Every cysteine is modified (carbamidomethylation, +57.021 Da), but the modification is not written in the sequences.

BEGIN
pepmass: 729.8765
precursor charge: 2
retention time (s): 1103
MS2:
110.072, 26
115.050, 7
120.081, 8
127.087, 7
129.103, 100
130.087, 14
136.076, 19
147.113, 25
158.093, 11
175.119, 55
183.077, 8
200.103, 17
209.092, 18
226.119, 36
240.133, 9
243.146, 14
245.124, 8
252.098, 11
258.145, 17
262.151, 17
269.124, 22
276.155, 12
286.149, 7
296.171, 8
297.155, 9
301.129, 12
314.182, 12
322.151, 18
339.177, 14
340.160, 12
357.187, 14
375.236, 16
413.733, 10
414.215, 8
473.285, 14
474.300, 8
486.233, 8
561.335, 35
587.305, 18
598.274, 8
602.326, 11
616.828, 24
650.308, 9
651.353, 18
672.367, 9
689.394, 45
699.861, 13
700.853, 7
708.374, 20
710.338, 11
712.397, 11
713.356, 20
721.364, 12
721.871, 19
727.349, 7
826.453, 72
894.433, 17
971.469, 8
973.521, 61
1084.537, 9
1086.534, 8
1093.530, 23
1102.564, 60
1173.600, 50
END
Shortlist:
1. (carb)-NKAEFHQSVISR	0.99
PTMs: carbamylation on the N-terminus
Formula: C62H99N21O20
Intensity explained: 51%
From protein: Desmoglein-3 (DSG3, P32926)
Protein positions: 351-362
Identified fragments:
mz,ion
110.072,imm(H)
120.081,imm(F)
158.093,y1-17
175.119,y1
245.124,y2-17
262.151,y2
269.124,b2-17
286.149,b2
339.177,b3-18
340.160,b3-17
357.187,b3
375.236,y3
413.733,y7^2
474.300,y4
486.233,b4
561.335,y5
587.305,y10^2
651.353,y11^2
672.367,y6-17
689.394,y6
721.364,precursor-17^2
721.871,precursor-17^2 13C
826.453,y7
973.521,y8
1102.564,y9
1173.600,y10

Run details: The sample analysed here came from Homo sapiens. The sample: material: lung tissue; clinical group: lung squamous cell carcinoma tumor; method: label-free LC-MS/MS, Q Exactive, basic reversed-phase fractionation; fraction: bRPLC fraction 11. The proteins had been digested by trypsin. Acquired with HCD fragmentation.